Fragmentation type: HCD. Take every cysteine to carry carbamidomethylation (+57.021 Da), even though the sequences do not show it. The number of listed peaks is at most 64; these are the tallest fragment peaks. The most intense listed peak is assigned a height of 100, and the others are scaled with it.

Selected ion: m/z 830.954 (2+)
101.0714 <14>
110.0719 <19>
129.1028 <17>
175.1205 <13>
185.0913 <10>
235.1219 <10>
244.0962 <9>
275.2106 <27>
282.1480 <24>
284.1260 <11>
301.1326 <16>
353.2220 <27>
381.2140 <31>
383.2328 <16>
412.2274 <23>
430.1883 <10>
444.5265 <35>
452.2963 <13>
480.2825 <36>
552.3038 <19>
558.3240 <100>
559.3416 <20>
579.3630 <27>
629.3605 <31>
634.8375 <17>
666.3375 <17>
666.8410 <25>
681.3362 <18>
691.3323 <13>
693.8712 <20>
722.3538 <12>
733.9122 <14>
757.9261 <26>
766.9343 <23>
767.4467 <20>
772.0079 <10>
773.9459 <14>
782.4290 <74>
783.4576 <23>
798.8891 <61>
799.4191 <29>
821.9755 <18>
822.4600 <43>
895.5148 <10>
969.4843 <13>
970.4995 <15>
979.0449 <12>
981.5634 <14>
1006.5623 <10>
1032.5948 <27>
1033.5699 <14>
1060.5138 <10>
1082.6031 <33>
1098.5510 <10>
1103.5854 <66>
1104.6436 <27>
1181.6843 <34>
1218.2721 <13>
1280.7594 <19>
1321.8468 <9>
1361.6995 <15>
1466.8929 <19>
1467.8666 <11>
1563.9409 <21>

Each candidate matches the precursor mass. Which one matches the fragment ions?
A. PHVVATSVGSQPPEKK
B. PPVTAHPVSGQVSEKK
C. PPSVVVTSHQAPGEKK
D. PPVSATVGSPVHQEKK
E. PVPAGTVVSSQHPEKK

C, PPSVVVTSHQAPGEKK. b and y ions matched in the spectrum: 3 for A, 3 for B, 10 for C, 4 for D and 2 for E.

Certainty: 0.99
Assignments: 275.2106: y2 +KK | 558.3240: y5 +PGE | 629.3605: y6 +A | 733.9122: y14(2+) | 782.4290: y15(2+) +P | 282.1480: b3 +PPS | 381.2140: b4 +V | 480.2825: b5 +V | 1103.5854: b11 | 552.3038: b11(2+) | 129.1028: y1-H2O | 353.2220: a4 | 284.1260: int PGE | 383.2328: int PSVV | 101.0714: imm Q | 110.0719: imm H